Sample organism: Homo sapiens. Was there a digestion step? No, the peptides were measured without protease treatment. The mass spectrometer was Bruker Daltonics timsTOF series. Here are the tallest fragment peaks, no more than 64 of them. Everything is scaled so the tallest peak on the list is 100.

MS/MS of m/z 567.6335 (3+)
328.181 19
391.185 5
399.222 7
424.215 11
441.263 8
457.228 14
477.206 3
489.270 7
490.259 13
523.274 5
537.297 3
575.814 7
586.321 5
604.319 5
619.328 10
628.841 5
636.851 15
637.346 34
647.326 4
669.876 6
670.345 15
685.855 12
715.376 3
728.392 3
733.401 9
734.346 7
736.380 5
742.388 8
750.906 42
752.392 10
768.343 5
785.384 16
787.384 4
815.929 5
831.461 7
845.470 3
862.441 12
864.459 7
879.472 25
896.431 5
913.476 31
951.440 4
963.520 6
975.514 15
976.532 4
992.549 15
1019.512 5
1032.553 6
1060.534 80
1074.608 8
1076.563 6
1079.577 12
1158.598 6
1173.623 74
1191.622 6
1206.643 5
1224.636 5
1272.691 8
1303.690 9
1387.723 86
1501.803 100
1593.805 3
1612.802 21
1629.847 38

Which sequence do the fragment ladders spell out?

The neutral mass is 1699.879 Da for the 3+ precursor at m/z 567.6335.

y series from the C-terminal end, starting value H2O + H+ (19.018):
y ion 424.215: +405.197 = unidentified residues
y ion 523.274: +99.059 = V
y ion 670.345: +147.071 = F
y ion 785.384: +115.039 = D
y ion 913.476: +128.092 = K
y ion 1060.534: +147.058 = F
y ion 1173.623: +113.089 = L/I
y ion 1272.691: +99.068 = V
y ion 1387.723: +115.032 = D
y ion 1629.847: +242.124 = a mass that would fit E + L/I, or K + N
From the final y ion to the full peptide (MH+): 71.04 = A

So far the sequence reads A[242.124]DVLFKDFV[405.197], with masses in place of the unread parts. L is written for L/I.

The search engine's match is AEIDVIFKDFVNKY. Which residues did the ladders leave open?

242.124 Da is EI, whose residues add up to 242.127.
405.197 Da is NKY, whose residues add up to 405.201.
Its calculated mass is 1699.882 Da, and the precursor gives 1699.879.

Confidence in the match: very high, 99%
Labelled peaks: 1501.803 [b13-H2O], 1387.723 [y11], 1060.534 [y8], 1173.623 [y9], 750.906 [y12++], 1629.847 [y13], 913.476 [y7], 1612.802 [y13-NH3], 328.181 [internal IDV], 785.384 [y6], 670.345 [y5], 636.851 [y10++], 457.228 [y7++], 490.259 [internal KDFV], 685.855 [y11-NH3++], 424.215 [y3], 742.388 [y12-NH3++], 1272.691 [y10], 441.263 [internal IDVI], 896.431 [y7-NH3], 523.274 [y4], 768.343 [y6-NH3]